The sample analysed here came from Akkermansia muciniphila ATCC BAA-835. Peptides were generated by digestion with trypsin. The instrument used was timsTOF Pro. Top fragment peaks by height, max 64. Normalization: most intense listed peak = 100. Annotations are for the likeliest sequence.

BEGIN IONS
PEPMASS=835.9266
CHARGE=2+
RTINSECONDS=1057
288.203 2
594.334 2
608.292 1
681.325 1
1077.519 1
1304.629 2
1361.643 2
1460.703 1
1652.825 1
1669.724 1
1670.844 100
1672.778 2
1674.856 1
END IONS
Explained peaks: 288.203 y2+ +IR, 1077.519 y11+, 1361.643 y13+ +FH, 681.325 y13++, 1460.703 y14+ +V, 594.334 b5+, 1670.844 precursor+
Peptide: PLVFHGGSGSELSDIR (high)
Molecular formula: C73H115N21O24
Theoretical neutral mass: 1669.8424 Da
Backbone bonds with an ion: 4 of 15
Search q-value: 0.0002
Protein match: Fructose-bisphosphate aldolase (Amuc_0721, B2UQ23)
Residues: 245-260
Organism: Akkermansia muciniphila
Measured neutral mass: 1669.839 Da
Specificity: one end was not made by the enzyme